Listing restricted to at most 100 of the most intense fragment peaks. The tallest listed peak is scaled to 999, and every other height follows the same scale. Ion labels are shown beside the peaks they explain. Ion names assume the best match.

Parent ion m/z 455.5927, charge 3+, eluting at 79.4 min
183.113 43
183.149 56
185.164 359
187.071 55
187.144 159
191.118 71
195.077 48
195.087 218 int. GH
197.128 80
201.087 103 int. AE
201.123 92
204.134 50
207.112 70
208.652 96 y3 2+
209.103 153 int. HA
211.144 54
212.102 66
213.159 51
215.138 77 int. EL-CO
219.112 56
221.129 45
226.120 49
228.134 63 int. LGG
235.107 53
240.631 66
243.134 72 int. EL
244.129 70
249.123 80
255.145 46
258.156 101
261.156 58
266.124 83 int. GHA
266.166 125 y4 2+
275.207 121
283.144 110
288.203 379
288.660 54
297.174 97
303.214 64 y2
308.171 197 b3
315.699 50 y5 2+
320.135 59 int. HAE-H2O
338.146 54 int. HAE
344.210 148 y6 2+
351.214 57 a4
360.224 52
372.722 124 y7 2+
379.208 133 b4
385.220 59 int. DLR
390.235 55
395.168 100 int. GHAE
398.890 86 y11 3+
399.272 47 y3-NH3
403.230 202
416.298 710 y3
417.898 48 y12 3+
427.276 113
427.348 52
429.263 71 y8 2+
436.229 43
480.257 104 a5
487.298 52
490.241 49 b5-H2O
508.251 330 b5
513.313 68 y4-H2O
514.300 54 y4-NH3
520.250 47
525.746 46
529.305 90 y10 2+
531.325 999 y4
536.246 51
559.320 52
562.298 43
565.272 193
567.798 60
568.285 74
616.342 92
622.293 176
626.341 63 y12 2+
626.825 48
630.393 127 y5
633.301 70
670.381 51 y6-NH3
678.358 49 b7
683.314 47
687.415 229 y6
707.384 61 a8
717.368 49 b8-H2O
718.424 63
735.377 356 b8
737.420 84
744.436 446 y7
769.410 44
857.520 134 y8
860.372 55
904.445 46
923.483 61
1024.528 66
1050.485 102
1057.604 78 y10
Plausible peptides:
1) LGHAELGGVDLRK 0.99
PTMs: none | Molecular formula: C59H101N19O18 | Explained intensity: 57% | Cleavages seen: 11 of 12 | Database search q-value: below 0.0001 | From protein: Pentapeptide repeat family protein (CT2067, Q8KAT8) | Protein positions: 282-294 | Protein's organism: Chlorobaculum tepidum | Order not shown by the fragments: R12-K13

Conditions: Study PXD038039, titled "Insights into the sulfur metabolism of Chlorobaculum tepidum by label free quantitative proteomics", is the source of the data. Sample source (organism): Chlorobaculum tepidum TLS. The sample: material: whole cell lysate; time: 20 hours post incubation. Cleavage enzyme: trypsin. Method used for fragmentation: HCD.